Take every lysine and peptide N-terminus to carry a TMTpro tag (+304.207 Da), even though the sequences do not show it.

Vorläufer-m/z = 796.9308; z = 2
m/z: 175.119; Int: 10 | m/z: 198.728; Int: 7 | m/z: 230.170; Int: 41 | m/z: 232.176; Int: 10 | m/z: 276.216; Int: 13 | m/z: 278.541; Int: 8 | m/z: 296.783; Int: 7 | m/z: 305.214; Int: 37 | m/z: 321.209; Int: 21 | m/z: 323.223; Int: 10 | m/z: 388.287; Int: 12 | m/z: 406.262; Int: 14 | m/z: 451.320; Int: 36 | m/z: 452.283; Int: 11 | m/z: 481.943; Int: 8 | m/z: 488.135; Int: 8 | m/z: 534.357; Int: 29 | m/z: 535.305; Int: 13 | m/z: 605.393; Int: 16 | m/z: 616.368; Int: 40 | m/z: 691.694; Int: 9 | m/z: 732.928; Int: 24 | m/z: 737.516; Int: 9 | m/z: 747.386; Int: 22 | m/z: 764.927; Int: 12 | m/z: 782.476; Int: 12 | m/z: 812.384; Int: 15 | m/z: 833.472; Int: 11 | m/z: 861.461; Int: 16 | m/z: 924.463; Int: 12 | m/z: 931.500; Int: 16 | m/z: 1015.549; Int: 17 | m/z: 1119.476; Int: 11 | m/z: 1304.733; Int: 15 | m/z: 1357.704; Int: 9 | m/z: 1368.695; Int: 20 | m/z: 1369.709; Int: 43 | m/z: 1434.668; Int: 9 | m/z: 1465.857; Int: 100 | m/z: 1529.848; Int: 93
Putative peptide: TEM[Oxidation]EIAM[Oxidation]K (confidence 90%)
Error: +1.5 ppm; Share of listed intensity explained: 27%; Bond coverage: 5 of 7; Protein match: RUN and FYVE domain-containing protein 1 (Rufy1, Q8BIJ7); Location: 433-440; Species: Mus musculus
Ion assignments:
m/z: 175.119; Int: 10 "?" | m/z: 198.728; Int: 7 "?" | m/z: 230.170; Int: 41 "?" | m/z: 232.176; Int: 10 "?" | m/z: 276.216; Int: 13 "?" | m/z: 278.541; Int: 8 "?" | m/z: 296.783; Int: 7 "?" | m/z: 305.214; Int: 37 "whole tag" | m/z: 321.209; Int: 21 "?" | m/z: 323.223; Int: 10 "?" | m/z: 388.287; Int: 12 "?" | m/z: 406.262; Int: 14 "b1" | m/z: 451.320; Int: 36 "y1" | m/z: 452.283; Int: 11 "?" | m/z: 481.943; Int: 8 "?" | m/z: 488.135; Int: 8 "?" | m/z: 534.357; Int: 29 "y2-CH4SO" | m/z: 535.305; Int: 13 "b2" | m/z: 605.393; Int: 16 "y3-CH4SO" | m/z: 616.368; Int: 40 "?" | m/z: 691.694; Int: 9 "?" | m/z: 732.928; Int: 24 "?" | m/z: 737.516; Int: 9 "?" | m/z: 747.386; Int: 22 "b4-CH4SO" | m/z: 764.927; Int: 12 "precursor-CH4SO^2+" | m/z: 782.476; Int: 12 "y4" | m/z: 812.384; Int: 15 "?" | m/z: 833.472; Int: 11 "?" | m/z: 861.461; Int: 16 "?" | m/z: 924.463; Int: 12 "b5" | m/z: 931.500; Int: 16 "b6-CH4SO" | m/z: 1015.549; Int: 17 "?" | m/z: 1119.476; Int: 11 "?" | m/z: 1304.733; Int: 15 "?" | m/z: 1357.704; Int: 9 "?" | m/z: 1368.695; Int: 20 "?" | m/z: 1369.709; Int: 43 "?" | m/z: 1434.668; Int: 9 "?" | m/z: 1465.857; Int: 100 "?" | m/z: 1529.848; Int: 93 "?"

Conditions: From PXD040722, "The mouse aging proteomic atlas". The sample was taken from Mus musculus. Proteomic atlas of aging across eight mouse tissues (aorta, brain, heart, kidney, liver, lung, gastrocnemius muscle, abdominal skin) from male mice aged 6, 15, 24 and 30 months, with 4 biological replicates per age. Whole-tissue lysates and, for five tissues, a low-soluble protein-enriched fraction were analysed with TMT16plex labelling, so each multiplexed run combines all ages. Recorded for this sample: strain: C57BL/6J; genotype: wild type; mixed in run: ages 6, 15, 24 and 30 months. Digest: trypsin. Acquisition was done on Orbitrap Fusion Lumos.